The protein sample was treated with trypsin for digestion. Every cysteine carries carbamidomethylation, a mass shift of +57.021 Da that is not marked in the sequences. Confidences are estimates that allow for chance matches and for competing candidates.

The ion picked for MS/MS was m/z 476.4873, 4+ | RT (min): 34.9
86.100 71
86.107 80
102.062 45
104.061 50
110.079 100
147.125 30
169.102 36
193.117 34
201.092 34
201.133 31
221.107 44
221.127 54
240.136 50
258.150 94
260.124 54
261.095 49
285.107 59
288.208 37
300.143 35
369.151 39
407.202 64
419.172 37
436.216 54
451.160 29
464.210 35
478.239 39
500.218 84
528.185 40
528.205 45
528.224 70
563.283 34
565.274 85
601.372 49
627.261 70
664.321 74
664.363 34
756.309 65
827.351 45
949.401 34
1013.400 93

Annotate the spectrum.
y2-18 258.150
b9 1013.400
y5 565.274
y6 664.321
b5 627.261
b6 756.309
y3 407.202
b2 285.107
b4 528.205
b7 827.351
b2-64 221.107
y4 478.239
b4-64 464.210

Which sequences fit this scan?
{"HM[Oxidation]GWVEAADLIVSAMEK": "99%"}

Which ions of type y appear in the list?
y3, y4, y5 and y6.